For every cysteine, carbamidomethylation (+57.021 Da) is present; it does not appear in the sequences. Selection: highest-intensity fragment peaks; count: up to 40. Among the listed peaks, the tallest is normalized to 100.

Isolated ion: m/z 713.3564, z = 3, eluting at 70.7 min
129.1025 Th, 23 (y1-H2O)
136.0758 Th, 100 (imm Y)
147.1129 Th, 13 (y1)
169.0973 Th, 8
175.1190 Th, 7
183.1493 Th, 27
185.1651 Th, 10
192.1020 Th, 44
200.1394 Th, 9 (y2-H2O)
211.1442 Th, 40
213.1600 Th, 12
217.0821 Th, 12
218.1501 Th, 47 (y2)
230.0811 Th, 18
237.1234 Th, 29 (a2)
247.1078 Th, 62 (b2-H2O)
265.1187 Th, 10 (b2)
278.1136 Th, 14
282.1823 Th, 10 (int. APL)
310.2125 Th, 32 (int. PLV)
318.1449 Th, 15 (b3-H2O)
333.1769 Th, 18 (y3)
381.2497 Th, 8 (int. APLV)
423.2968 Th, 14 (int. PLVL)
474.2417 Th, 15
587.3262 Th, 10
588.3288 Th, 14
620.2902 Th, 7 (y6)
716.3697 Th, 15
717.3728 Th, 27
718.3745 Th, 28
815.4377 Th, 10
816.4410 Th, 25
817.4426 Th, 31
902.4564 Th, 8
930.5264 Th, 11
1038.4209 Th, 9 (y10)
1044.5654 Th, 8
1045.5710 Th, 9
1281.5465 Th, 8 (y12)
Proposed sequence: YTAPLVLVDKDTSDATDN(+0.98)AK
Reliability: 90%
Mods: deamidation on N18
Chemical formula: C92H148N22O36
Theoretical neutral mass: 2137.0427 Da
Mass error: +2.2 ppm
Neutral mass: 2137.047 Da

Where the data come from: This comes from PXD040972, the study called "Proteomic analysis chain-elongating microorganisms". Experimental condition: organism: Clostridium kluyveri-dominated enrichment culture; material: cell pellet; medium: mineral medium. Digestion of the proteins employed trypsin. Instrument: Q Exactive; fragmentation: HCD.